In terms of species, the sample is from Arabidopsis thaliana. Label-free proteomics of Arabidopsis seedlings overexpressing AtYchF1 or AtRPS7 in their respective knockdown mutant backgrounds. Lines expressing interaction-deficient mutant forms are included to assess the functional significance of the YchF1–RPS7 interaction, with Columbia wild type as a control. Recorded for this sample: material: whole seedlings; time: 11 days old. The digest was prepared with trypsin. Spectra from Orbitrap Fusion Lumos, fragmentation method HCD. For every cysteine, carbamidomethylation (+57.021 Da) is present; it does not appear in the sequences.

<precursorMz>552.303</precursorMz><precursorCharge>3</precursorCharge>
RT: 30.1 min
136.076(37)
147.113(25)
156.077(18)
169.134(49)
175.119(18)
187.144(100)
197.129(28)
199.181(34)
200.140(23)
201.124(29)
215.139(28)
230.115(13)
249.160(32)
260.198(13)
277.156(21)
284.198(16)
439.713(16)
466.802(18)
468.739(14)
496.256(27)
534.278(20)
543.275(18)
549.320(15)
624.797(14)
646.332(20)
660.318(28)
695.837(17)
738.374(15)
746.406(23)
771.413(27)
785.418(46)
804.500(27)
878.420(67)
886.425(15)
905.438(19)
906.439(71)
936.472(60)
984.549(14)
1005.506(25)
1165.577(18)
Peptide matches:
1. LGCQVIAKPELDGVR	90%
Formula: C71H123N21O22S
Theoretical neutral mass: 1653.8872 Da
Backbone bonds with an ion: 5 of 14
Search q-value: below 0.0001
Residues the ladder does not order: G2-V5, A7-K8, P9-V14
Peak identities:
| m/z | ion |
|---|---|
| 175.119 | y1 |
| 549.320 | y10²⁺ |
| 771.413 | y14²⁺ |
| 785.418 | y7 |
| 984.549 | y9 |